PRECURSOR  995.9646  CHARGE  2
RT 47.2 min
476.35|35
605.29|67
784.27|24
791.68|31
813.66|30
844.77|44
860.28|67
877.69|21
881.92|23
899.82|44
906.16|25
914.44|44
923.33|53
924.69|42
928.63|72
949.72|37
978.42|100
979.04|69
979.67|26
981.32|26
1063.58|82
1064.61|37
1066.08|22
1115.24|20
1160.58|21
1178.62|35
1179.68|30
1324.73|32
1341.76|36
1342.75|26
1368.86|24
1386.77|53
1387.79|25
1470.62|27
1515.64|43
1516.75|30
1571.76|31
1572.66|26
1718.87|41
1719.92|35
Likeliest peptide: [Carbamidomethyl]-SKFTEYDNKTDESIEK, probability 0.70; alternatively other, probability 0.30
Identified fragments: 476.35 y4+ | 605.29 y5+ | 813.66 b6+ | 860.28 y14++ | 928.63 b7+ | 949.72 y8+ | 1063.58 y9+ | 1064.61 y9+ isotope | 1160.58 y10-H2O+ | 1178.62 y10+ | 1179.68 y10+ isotope | 1341.76 y11+ | 1342.75 y11+ isotope | 1368.86 b11-H2O+ | 1386.77 b11+ | 1387.79 b11+ isotope | 1470.62 y12+ | 1515.64 b12+ | 1516.75 b12+ isotope | 1571.76 y13+ | 1572.66 y13+ isotope | 1718.87 y14+ | 1719.92 y14+ isotope

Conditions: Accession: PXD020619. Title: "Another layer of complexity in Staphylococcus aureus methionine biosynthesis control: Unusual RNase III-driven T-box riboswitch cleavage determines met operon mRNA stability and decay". The sample was prepared from Staphylococcus aureus subsp. aureus str. Newman. Digestion of the proteins employed trypsin. The spectra were recorded with CID fragmentation. Fragment masses are of low resolution, good to about 0.5 m/z.